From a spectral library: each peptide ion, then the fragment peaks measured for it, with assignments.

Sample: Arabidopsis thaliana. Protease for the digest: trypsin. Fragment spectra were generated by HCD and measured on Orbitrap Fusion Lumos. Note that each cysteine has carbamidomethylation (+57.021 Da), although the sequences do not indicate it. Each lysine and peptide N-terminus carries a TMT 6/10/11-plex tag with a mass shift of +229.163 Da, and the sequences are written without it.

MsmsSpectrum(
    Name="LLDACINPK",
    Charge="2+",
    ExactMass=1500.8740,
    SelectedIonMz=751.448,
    msms={173.1496: 4, 175.1564: 4, 178.3084: 14, 188.1598: 4, 230.1703: (77, "cleaved tag"), 248.1809: 16, 273.2123: 3, 301.2077: 7, 315.2598: (18, "a1"), 343.2548: (34, "b1"), 376.2764: (28, "y1"), 428.3439: (3, "a2"), 456.3391: (16, "b2"), 463.3077: 3, 473.3294: (100, "y2"), 477.3241: 5, 513.2870: 3, 570.3499: (3, "y3-NH3"), 571.3663: (63, "b3"), 576.3927: 9, 587.2997: 15, 587.3729: (25, "y3"), 614.3237: 6, 642.4036: (15, "b4"), 663.4241: 5, 700.3837: 11, 700.4573: (9, "y4"), 711.4263: 5, 736.8716: 6, 742.4424: (6, "p-H2O^2"), 742.9354: (14, "p-NH3^2"), 766.9575: 6, 772.0795: 3, 772.4127: 3, 772.7487: 3, 774.4404: (9, "a5"), 778.4506: 3, 802.4348: (32, "b5"), 813.4681: 4, 860.4872: (10, "y5"), 873.5620: 3, 887.5231: (4, "a6"), 915.5190: (21, "b6"), 920.1588: 4, 931.5254: (32, "y6"), 941.5267: 4, 944.5043: 3, 949.5089: 4, 949.8416: 11, 950.1766: 12, 950.5108: 11, 976.0186: 4, 1001.5678: (6, "a7"), 1029.5603: (41, "b7"), 1046.5518: (14, "y7"), 1144.6302: 4, 1159.6367: (14, "y8"), 1201.7028: 3, 1272.7222: 7, 1326.7395: 3, 1327.7372: 5, 1343.7562: 11, 1344.7584: 27, 1345.7579: 31}
)
Match probability: 0.99

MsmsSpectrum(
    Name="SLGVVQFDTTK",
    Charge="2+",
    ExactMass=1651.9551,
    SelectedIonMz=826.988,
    msms={110.0714: 12, 120.0810: (7, "F immonium"), 138.0553: 6, 148.6262: 7, 148.6342: 13, 148.6429: 27, 148.6529: 17, 148.6615: 14, 148.6702: 7, 173.1499: 8, 175.1194: 10, 178.3064: 26, 178.3162: 13, 230.1709: (100, "cleaved tag"), 248.1817: 11, 317.2039: (25, "b1"), 376.2780: (54, "y1"), 430.2892: (22, "b2"), 473.3291: 9, 477.3262: (9, "y2"), 487.3109: (33, "b3"), 489.3649: 6, 558.3837: (24, "a4"), 561.3026: 6, 570.8254: 7, 577.3583: 9, 578.3745: (48, "y3"), 578.8358: 7, 579.3234: 7, 586.3798: (51, "b4"), 589.3907: 7, 602.3672: 6, 662.3565: 9, 685.4497: (23, "b5"), 693.4040: (11, "y4"), 726.3572: 10, 763.4011: 7, 782.3772: 6, 794.4598: 15, 805.4792: 9, 813.5087: (24, "b6"), 817.4506: 13, 817.9867: (13, "p-H2O^2"), 818.9750: 7, 840.4719: (24, "y5"), 844.5169: 6, 951.5051: (8, "y6-NH3"), 960.5787: (9, "b7"), 968.5334: (26, "y6"), 1051.5177: 7, 1059.5775: 7, 1067.6028: (34, "y7"), 1075.6069: (37, "b8"), 1081.5179: 7, 1166.6564: 8, 1217.6320: 7, 1223.6930: (23, "y9"), 1336.7733: (9, "y10"), 1423.8063: 6, 1477.8210: 6, 1478.8218: 8, 1494.8451: 18, 1495.8446: 41, 1498.8536: 21}
)
Match probability: 0.99

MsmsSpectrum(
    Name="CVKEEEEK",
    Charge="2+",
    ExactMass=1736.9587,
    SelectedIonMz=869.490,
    msms={148.6304: 6, 148.6393: 10, 148.6491: 16, 148.6578: 6, 148.6750: 3, 155.1262: 3, 158.1363: 5, 159.1335: 4, 175.6463: 5, 175.7576: 4, 176.1597: 7, 178.3122: 22, 188.1599: 7, 226.1190: 5, 230.1705: (67, "cleaved tag"), 362.2069: (7, "a1"), 376.2769: (30, "y1"), 390.2017: (22, "b1"), 461.2747: (4, "a2"), 487.3080: (4, "y2-H2O"), 489.2705: (7, "b2"), 505.3198: (11, "y2"), 616.3528: (5, "y3-H2O"), 617.3337: (4, "b6^2"), 625.3574: (6, "y6^2"), 634.3642: (11, "y3"), 667.8576: 4, 674.8920: (8, "y7^2"), 682.3563: 4, 690.8602: 8, 763.4061: (12, "y4"), 781.9130: 4, 790.4250: 8, 790.9282: 12, 791.4264: 14, 823.9847: 6, 846.5291: (17, "b3"), 860.4844: (6, "p-H2O^2"), 860.9824: (11, "p-NH3^2"), 892.4473: (9, "y5"), 947.5814: (4, "a4"), 975.5725: (14, "b4"), 1076.6272: (3, "a5"), 1092.5739: 3, 1094.5841: 4, 1104.6155: (14, "b5"), 1192.6444: 3, 1207.5795: 4, 1233.6567: (10, "b6"), 1249.7031: (12, "y6"), 1334.7064: (5, "a7"), 1348.7714: (8, "y7"), 1353.6796: 3, 1362.7012: (13, "b7"), 1380.7119: 11, 1405.6958: 3, 1423.7155: 5, 1489.8500: 3, 1508.8036: 17, 1562.8231: 12, 1563.8226: 15, 1579.8401: 34, 1580.8418: 100, 1581.6077: 5}
)
Match probability: 0.99

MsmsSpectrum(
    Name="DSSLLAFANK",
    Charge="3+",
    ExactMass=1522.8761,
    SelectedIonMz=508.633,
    msms={120.0809: (69, "F immonium"), 136.0758: 4, 155.0816: 4, 175.1190: 4, 178.3073: 11, 178.3172: 3, 183.1130: (4, "int SL-H2O"), 191.1180: (15, "int AF-CO"), 201.1235: (3, "int SL"), 219.1130: (9, "int AF"), 229.1183: 7, 230.1704: (34, "cleaved tag"), 248.1810: 4, 284.1242: 3, 288.2033: 5, 313.2444: 4, 330.2712: 3, 331.2186: 5, 373.2188: 6, 376.2764: (43, "y1"), 386.2602: 3, 394.2378: 4, 395.2399: 5, 420.9940: 3, 424.2497: 4, 444.3028: 13, 473.2927: (10, "y2-NH3"), 490.3195: (75, "y2"), 491.2664: (4, "a3"), 501.2513: (5, "b3-H2O"), 501.2885: 4, 504.3356: 8, 519.2618: (29, "b3"), 527.3395: 14, 544.3299: (5, "y3-NH3"), 545.3501: 26, 560.3553: 3, 561.3563: (65, "y3"), 604.3510: (14, "a4"), 614.3349: (5, "b4-H2O"), 618.4218: 4, 618.8612: 5, 630.4393: 4, 631.3461: 3, 632.3461: (100, "b4"), 640.4235: 7, 658.4342: 33, 687.3875: 4, 708.4250: (29, "y4"), 717.4356: (7, "a5"), 732.4641: 4, 744.4185: 6, 745.4299: (66, "b5"), 759.4808: 11, 779.4630: (13, "y5"), 787.4766: 96, 813.4315: 8, 815.4639: 4, 816.4670: (69, "b6"), 876.4438: 4, 886.5439: 7, 904.4405: 5, 918.5281: 4, 963.5345: (3, "b7")}
)
Match probability: 0.99

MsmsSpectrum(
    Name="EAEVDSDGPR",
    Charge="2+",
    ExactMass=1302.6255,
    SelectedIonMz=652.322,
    msms={112.0869: (3, "R-NH3 immonium"), 115.0868: 2, 140.0817: 2, 148.6322: 3, 148.6408: 4, 148.6510: 4, 148.6597: 2, 155.0815: (2, "int GP"), 158.0923: (4, "y1-NH3"), 175.1189: (18, "y1"), 178.3052: 3, 178.3154: 4, 188.1597: 3, 212.1395: 2, 215.1142: 3, 230.1702: (20, "cleaved tag"), 248.1807: 3, 255.1453: (11, "y2-NH3"), 272.1718: (4, "y2"), 293.1722: 2, 294.1560: 2, 303.1781: 4, 311.1842: (2, "y3-H2O"), 312.1669: (12, "y3-NH3"), 329.1935: (100, "y3"), 331.2180: (8, "a1"), 358.2297: 2, 359.0287: 3, 359.2131: (14, "b1"), 402.2556: (3, "a2"), 427.1939: (3, "y4-NH3"), 430.2504: (8, "b2"), 486.2889: 2, 509.8039: 2, 514.2258: (2, "y5-NH3"), 531.2527: (23, "y5"), 531.2990: (5, "a3"), 559.2935: (22, "b3"), 573.8311: 7, 621.8644: 6, 629.8474: 2, 630.3608: 3, 643.3144: (2, "p-H2O^2"), 643.3715: 5, 646.2792: (2, "y6"), 658.3621: (8, "b4"), 745.3472: (3, "y7"), 773.3880: (31, "b5"), 860.4217: (5, "b6"), 874.3898: (2, "y8"), 903.4631: 3, 945.4277: (10, "y9"), 957.4386: (4, "b7-H2O"), 972.5908: 2, 975.4470: (40, "b7"), 989.5255: 2, 1000.5831: 3, 1032.4681: (8, "b8"), 1074.4713: 4, 1128.4834: 2, 1129.4911: 5, 1145.5066: 6, 1146.5083: 19, 1146.6639: 2}
)
Match probability: 0.99